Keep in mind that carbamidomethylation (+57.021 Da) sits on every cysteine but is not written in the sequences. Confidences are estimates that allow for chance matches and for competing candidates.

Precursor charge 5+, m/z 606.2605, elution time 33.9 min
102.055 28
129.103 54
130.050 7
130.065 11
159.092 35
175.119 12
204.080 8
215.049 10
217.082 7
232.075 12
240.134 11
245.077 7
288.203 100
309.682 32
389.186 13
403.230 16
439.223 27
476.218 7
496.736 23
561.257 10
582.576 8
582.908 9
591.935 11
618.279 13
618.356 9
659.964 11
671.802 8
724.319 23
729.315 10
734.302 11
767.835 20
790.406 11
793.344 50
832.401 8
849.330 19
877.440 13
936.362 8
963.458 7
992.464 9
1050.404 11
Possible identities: {"KMESEEDSNWEKSPDNEDSGDSKDIR": "very high"}
Mods: none
Chemical formula: C121H187N35O54S
Theoretical neutral mass: 3026.2683 Da
Precursor mass error: -0.7 ppm
Intensity explained: 68%
Protein's organism: Homo sapiens
Neutral mass: 3026.266 Da
Order not fixed by the main ion series: K1-E3, W10-K12, P14-D15, G20-D21, S22-K23
Marked peaks:
175.119,y1
288.203,y2
403.230,y3
618.356,y5
309.682,y5^2
790.406,y7
877.440,y8
439.223,y8^2
992.464,y9
496.736,y9^2
561.257,y10^2
618.279,y11^2
724.319,y13^2
767.835,y14^2
659.964,y17^3
389.186,b3
476.218,b4
734.302,b6
849.330,b7
936.362,b8
1050.404,b9
217.082,int ES
245.077,int ED
102.055,E immonium
159.092,W immonium

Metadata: Taxonomy: Homo sapiens. Experimental condition: material: bladder tissue; method: LC-MS/MS, Q Exactive HF. Cleaved with trypsin. Fragmentation type: HCD.